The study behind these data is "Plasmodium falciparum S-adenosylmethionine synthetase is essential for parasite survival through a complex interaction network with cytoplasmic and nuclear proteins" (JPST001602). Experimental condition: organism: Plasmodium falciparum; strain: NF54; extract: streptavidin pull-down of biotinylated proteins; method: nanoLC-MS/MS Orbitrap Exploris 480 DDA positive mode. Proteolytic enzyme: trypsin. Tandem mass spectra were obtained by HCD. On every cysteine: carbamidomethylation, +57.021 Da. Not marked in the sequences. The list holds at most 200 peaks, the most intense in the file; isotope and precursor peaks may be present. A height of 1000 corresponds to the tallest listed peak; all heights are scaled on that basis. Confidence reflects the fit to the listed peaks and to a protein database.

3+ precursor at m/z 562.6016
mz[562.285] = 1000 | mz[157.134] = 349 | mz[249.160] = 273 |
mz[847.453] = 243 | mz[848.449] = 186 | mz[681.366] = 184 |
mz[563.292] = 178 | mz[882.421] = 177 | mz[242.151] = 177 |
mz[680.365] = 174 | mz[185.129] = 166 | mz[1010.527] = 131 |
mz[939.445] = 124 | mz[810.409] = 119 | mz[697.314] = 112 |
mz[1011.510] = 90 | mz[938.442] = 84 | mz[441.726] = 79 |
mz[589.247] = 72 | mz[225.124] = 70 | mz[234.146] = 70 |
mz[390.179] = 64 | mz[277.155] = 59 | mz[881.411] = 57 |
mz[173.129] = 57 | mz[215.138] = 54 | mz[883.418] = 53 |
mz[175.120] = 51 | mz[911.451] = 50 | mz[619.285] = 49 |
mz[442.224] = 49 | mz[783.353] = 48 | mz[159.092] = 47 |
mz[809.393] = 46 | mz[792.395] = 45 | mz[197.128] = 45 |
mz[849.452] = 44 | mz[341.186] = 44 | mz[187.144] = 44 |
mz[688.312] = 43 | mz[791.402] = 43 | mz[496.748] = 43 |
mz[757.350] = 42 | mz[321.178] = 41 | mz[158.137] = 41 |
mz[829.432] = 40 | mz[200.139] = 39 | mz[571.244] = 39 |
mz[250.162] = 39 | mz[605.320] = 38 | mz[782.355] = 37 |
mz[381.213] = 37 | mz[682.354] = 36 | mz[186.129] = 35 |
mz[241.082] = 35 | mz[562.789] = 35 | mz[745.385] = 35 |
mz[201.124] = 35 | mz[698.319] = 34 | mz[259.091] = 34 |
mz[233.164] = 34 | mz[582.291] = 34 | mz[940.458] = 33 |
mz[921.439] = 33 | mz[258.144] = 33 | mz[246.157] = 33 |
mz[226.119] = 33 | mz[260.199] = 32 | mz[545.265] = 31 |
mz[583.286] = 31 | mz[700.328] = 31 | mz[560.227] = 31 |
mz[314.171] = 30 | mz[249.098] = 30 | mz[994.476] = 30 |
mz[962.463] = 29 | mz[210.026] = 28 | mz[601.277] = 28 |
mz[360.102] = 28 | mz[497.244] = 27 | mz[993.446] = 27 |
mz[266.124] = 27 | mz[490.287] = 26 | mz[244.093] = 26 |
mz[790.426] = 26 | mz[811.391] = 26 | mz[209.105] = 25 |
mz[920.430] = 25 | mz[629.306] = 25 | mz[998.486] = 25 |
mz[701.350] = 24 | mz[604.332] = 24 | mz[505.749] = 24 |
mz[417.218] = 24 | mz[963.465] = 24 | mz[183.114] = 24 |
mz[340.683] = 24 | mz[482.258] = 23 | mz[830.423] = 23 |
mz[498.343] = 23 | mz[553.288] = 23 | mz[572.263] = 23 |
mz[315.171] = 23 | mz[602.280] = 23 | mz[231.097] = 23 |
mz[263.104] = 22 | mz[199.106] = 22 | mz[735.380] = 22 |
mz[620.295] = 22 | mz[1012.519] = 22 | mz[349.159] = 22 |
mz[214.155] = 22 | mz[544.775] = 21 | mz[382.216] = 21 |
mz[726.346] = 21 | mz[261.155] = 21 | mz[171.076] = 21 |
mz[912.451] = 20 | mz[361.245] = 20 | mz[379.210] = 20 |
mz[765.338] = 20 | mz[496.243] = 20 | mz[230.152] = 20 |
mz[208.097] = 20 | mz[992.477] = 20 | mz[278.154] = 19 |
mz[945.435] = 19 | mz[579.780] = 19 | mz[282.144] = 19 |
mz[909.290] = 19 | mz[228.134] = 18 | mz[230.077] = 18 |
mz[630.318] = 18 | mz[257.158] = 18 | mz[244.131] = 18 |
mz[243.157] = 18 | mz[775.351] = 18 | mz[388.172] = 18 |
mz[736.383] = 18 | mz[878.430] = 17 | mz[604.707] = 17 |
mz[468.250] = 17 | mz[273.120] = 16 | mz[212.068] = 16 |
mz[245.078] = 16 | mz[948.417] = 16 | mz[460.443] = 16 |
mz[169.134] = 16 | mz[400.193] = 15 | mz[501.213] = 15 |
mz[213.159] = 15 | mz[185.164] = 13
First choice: TKDEDVSTLDNFSSK 90%
Elemental formula: C70H112N18O30
Calculated monoisotopic mass: 1684.7792 Da
Precursor error: +2.2 ppm
Intensity explained: 11%
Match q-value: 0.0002
Fragment annotation: b2 = 230.152, y2 = 234.146, y3 = 321.178, y6++ = 349.159, b7++ = 388.172, y4 = 468.250, b5-H2O = 571.244, y5 = 582.291, b5 = 589.247, b11-NH3++ = 601.277, b6 = 688.312, y6 = 697.314, y6 isotope = 698.319, b7-H2O = 757.350, b7 = 775.351, y7-H2O = 792.395, y7 = 810.409, y8 = 911.451, y8 isotope = 912.451, y9 = 998.486
Apparently also in the isolation window: IYGSVNETLK [z=2] - y2 = 260.199, b2 = 277.155, y3 = 361.245, y4 = 490.287, y5 = 604.332, y8 = 847.453